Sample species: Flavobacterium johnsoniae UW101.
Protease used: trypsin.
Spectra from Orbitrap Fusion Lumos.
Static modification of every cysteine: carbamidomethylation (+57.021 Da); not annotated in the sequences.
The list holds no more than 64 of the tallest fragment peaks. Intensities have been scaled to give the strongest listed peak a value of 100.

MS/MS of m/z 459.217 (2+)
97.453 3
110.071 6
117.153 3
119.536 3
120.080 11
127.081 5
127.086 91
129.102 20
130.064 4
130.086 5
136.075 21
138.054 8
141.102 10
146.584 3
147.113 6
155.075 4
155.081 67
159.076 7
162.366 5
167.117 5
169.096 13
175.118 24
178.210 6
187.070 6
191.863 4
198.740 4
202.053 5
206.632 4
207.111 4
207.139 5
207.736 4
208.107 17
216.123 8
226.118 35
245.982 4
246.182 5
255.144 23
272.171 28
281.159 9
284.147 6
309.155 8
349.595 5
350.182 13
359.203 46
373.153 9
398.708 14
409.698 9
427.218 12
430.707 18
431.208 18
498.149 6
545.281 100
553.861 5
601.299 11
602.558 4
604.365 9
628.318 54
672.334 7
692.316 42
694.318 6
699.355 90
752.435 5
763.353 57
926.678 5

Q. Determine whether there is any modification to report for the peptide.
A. Yes, it carries oxidation on M4.

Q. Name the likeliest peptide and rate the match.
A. GPAM[+15.9949]WSPR [0.99]

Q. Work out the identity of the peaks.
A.
a2+	127.09
internal PA-CO	141.10
b2+	155.08
internal PA	169.10
y1+	175.12
b3-H2O+	208.11
b3+	226.12
y2-NH3+	255.14
y2+	272.17
b4-CH4SO+	309.16
y3+	359.20
b4+	373.15
y7-CH4SO++	398.71
precursor-CH4SO++	427.22
y7++	430.71
y7++ isotope	431.21
y4+	545.28
y5-CH4SO+	628.32
y5+	692.32
y6-CH4SO+	699.36
y6+	763.35

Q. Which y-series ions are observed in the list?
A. y1, y2, y3, y4, y5, y6 and y7.